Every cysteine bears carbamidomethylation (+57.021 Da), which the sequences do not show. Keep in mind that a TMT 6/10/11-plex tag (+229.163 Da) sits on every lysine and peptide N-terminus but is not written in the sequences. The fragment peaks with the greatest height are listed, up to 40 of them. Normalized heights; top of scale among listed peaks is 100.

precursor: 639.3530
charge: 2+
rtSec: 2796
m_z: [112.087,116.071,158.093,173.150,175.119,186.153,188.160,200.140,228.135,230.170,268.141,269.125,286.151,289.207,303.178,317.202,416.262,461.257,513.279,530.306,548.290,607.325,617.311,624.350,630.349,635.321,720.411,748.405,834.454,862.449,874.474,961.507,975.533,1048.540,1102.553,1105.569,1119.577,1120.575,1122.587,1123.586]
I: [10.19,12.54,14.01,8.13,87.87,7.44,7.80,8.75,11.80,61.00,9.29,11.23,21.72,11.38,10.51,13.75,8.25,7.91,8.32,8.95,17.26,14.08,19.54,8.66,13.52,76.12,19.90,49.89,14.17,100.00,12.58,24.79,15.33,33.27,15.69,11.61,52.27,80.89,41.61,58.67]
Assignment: SSGSSLNIQR (99%)
Error: -1.9 ppm
Explained intensity: 65%
Protein match: Rab11 interacting protein, isoform A (Rip11, Q9VWS3)
Precursor neutral mass: 1276.691 Da
Residues the ladder does not order: none
Ion assignments:
imm R-17: 112.087
y1-17: 158.093
y1: 175.119
int. LN-28: 200.140
int. LN: 228.135
tag ion: 230.170
y2-17: 286.151
a1: 289.207
y2: 303.178
b1: 317.202
y3: 416.262
b3: 461.257
y4-17: 513.279
y4: 530.306
b4: 548.290
a5: 607.325
b5-18: 617.311
parent-18^2+: 630.349
b5: 635.321
a6: 720.411
b6: 748.405
a7: 834.454
b7: 862.449
y8: 874.474
y9: 961.507
b8: 975.533

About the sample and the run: Species of origin: Drosophila melanogaster. Experimental condition: extract: iPOND streptavidin pull-down of EdU-labelled nascent chromatin; multiplexed conditions: EdU pulse and thymidine chase replicates. Digestion: trypsin. Ions fragmented via HCD.